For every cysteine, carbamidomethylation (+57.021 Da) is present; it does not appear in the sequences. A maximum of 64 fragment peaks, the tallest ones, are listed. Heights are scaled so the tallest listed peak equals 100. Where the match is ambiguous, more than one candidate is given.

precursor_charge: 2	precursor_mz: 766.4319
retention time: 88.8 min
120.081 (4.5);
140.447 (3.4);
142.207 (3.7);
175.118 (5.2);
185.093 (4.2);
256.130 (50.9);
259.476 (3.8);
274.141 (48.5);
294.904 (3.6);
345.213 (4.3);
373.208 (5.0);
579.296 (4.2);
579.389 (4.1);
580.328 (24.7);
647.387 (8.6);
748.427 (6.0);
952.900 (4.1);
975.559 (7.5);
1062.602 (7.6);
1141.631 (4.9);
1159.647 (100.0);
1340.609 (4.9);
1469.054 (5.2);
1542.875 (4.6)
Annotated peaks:
175.118	y1
647.387	y5
748.427	y6
975.559	y9
1062.602	y10
1159.647	y11
580.328	y11++
274.141	b3
373.208	b4
1141.631	y11-H2O
256.130	b3-H2O
345.213	a4
185.093	int PS
Assignment: SSVVPSGGLTPVYIR [99%]
Modifications: none | Calculated mass: 1530.8406 Da | Error: +5.6 ppm | Protein: Origin recognition complex subunit 1 (Orc1, Q9Z1N2) | Position in protein: 340-354 | Order not fixed by the main ion series: S1-V3, G7-L9, P11-I14

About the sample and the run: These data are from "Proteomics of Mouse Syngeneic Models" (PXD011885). Sample origin: Mus musculus. Sample conditions: strain: F9; tumor type: teratocarcinoma; extract: membrane-enriched fraction. The protease used was trypsin. The instrument in this experiment was Q Exactive; ions were fragmented by HCD.